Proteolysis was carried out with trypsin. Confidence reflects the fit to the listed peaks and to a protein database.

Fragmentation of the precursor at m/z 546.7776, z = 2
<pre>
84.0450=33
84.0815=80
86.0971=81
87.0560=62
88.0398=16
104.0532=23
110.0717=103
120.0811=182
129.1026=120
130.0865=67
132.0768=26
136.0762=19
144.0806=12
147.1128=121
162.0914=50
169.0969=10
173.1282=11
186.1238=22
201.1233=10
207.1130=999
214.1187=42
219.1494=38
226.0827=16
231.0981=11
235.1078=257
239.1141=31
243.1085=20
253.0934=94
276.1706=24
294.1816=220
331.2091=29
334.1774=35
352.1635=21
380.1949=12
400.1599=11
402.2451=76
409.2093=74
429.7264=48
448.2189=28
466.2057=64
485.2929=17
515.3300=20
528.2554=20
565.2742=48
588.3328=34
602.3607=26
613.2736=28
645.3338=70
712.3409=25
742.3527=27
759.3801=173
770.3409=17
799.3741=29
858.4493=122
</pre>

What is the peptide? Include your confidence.
SFVNVHDFK
Probability correct: 0.99

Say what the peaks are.
207.1130 -> a2; 235.1078 -> b2; 294.1816 -> y2; 120.0811 -> F immonium; 759.3801 -> y6; 858.4493 -> y7; 147.1128 -> y1; 129.1026 -> y1-H2O; 110.0717 -> H immonium; 253.0934 -> internal-HD; 84.0815 -> K-NH3 immonium; 409.2093 -> y3; 645.3338 -> y5; 130.0865 -> y1-NH3; 466.2057 -> internal-NVHD; 87.0560 -> N immonium; 429.7264 -> y7 2+; 214.1187 -> internal-VN; 334.1774 -> b3; 799.3741 -> b7; 448.2189 -> b4; 742.3527 -> y6-NH3; 276.1706 -> y2-H2O; 186.1238 -> internal-VN-CO; 352.1635 -> internal-VHD; 528.2554 -> y4-H2O; 88.0398 -> D immonium; 380.1949 -> y6 2+; 400.1599 -> internal-HDF
Apparently also in the isolation window: NQLAHTLNGSSLAVGR, charge 3, m/z 546.63; its peaks: 243.1085 -> b2; 331.2091 -> y3; 402.2451 -> y4; 515.3300 -> y5; 602.3607 -> y6